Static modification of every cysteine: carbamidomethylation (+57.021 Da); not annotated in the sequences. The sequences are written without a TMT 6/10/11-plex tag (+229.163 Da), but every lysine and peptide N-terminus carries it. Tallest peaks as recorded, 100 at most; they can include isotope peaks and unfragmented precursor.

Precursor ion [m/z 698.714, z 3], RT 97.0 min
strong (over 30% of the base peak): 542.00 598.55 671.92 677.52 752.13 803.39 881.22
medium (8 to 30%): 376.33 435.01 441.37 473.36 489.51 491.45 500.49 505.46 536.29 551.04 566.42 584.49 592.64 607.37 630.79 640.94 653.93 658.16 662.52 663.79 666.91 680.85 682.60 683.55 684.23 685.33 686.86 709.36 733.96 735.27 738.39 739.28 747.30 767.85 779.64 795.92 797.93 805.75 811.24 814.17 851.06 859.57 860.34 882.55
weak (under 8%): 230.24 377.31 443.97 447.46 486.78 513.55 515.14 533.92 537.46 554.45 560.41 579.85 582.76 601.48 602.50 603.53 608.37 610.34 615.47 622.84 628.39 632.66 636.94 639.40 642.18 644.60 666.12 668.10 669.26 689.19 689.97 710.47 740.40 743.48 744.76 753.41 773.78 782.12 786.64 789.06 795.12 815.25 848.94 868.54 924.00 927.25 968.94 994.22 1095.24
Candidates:
1. SHAIFTITIECSEK, 0.99
Modified residues: only the fixed ones
Share of listed intensity explained: 31%
Backbone bonds with an ion: 6 of 13
Protein match: Kinesin-like protein KIF3A (KIF3A, Q9Y496)
Residues: 220-233
Observed mass: 2093.120 Da
Ions assigned:
* 376.33 = y1
* 377.31 = y1 iso1
* 441.37 = y5^2+
* 491.45 = b7-H2O^2+
* 500.49 = b7^2+
* 505.46 = y2
* 542.00 = b8-H2O^2+
* 551.04 = b8^2+
* 598.55 = b9-H2O^2+
* 607.37 = b9^2+
* 671.92 = b10^2+
* 735.27 = y4-NH3
* 752.13 = b11^2+ or y4
* 851.06 = b13-H2O^2+
* 860.34 = b13^2+
* 881.22 = y5

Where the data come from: The sample originates from Homo sapiens. The sample: run type: fraction series; material: hiPSC-derived pancreatic endocrine cells and adult pancreatic islets (mixed in TMT pool); extract: basic pH reversed-phase peptide fraction. Protein cleavage by trypsin. Mass spectrometer Orbitrap Fusion, fragmentation CID. Expect fragment mass errors of up to 0.5 m/z.